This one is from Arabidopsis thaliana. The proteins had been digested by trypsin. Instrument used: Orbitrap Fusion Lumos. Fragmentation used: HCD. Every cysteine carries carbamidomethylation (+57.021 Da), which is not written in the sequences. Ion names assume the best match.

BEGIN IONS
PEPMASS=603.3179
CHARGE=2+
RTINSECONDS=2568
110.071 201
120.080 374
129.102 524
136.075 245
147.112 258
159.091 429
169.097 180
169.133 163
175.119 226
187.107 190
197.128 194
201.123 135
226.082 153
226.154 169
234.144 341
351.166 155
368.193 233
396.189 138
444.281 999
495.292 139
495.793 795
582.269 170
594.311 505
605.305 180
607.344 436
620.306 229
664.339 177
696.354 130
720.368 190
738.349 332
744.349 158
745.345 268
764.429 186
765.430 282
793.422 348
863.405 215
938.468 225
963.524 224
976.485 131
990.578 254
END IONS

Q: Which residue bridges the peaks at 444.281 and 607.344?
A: The separation is 163.063, consistent with tyrosine (Y) at residue mass 163.063.

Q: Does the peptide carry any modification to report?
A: The answer is no.

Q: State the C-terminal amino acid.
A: K, that is, lysine.

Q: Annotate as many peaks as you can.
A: [(444.281, "y_4"), (129.102, "y_1-18"), (594.311, "p-18^2"), (607.344, "y_5"), (159.091, "immonium W"), (793.422, "y_6"), (234.144, "y_2"), (147.112, "y_1"), (136.075, "immonium Y"), (963.524, "y_8"), (582.269, "b_5-17"), (744.349, "b_6-18"), (226.082, "b_2-17"), (396.189, "b_4-17"), (201.123, "internal LS")]

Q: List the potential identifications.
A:
1) QNGLWYPLSK [almost certain, 99%]

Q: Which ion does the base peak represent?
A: Ion y_4 is the peak at m/z 444.281: the last 4 residues (PLSK), charge 1+.

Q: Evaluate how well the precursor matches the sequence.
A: Calculated m/z: 603.3193; error: -2.3 ppm.

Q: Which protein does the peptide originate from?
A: NAD-dependent epimerase/dehydratase domain-containing protein (At5g58490, A0A178UP34), residues 158 to 167.

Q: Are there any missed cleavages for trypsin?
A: Count: 0.